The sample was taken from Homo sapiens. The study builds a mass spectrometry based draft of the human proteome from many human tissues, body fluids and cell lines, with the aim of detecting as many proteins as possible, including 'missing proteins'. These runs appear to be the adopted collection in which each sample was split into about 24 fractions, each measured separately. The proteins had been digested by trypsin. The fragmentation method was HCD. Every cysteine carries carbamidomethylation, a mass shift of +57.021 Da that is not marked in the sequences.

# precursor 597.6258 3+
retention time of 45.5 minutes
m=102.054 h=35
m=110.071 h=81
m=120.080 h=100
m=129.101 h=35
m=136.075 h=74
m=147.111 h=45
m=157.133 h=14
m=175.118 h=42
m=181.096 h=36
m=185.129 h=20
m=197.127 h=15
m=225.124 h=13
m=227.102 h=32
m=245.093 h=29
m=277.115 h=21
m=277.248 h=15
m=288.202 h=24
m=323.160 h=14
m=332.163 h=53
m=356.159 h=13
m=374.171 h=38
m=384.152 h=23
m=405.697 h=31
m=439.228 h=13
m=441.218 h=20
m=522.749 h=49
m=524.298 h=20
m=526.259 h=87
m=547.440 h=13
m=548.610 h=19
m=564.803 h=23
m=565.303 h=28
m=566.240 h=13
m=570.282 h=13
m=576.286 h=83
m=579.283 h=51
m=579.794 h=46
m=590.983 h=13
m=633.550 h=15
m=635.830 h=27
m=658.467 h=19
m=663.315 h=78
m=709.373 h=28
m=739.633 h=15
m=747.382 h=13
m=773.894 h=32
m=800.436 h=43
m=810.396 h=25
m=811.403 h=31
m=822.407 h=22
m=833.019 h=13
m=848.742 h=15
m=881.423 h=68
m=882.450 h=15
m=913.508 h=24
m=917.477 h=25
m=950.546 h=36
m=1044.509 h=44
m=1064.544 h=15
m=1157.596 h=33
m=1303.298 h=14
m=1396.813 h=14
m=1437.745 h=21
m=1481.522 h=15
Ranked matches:
  M[Oxidation]PEFILYAFHSTYR (prob. 0.99)
Molecular formula: C85H119N19O22S; Theoretical neutral mass: 1789.8498 Da; Protein: Ectopic P granules protein 5 homolog (EPG5, Q9HCE0); Position in protein: 2043-2056; Precursor neutral mass: 1789.856 Da
Peak labels:
102.054 imm(E)
110.071 imm(H)
120.080 imm(F)
136.075 imm(Y)
175.118 y1
181.096 b2-CH4SO
227.102 int. PE
245.093 b2
277.115 int. EF
323.160 y5-H2O^2
332.163 y5^2
356.159 int. PEF-H2O
374.171 int. PEF
405.697 y6^2
439.228 y3
441.218 y7^2
522.749 y8^2
526.259 y4
548.610 y13^3
570.282 y9-H2O^2
576.286 precursor-CH4SO^3
579.283 y9^2
635.830 y10^2
663.315 y5
709.373 y11^2
747.382 b6
773.894 y12^2
810.396 y6
822.407 y13^2
881.423 y7
917.477 b8-CH4SO
1044.509 y8
1064.544 b9-CH4SO
1157.596 y9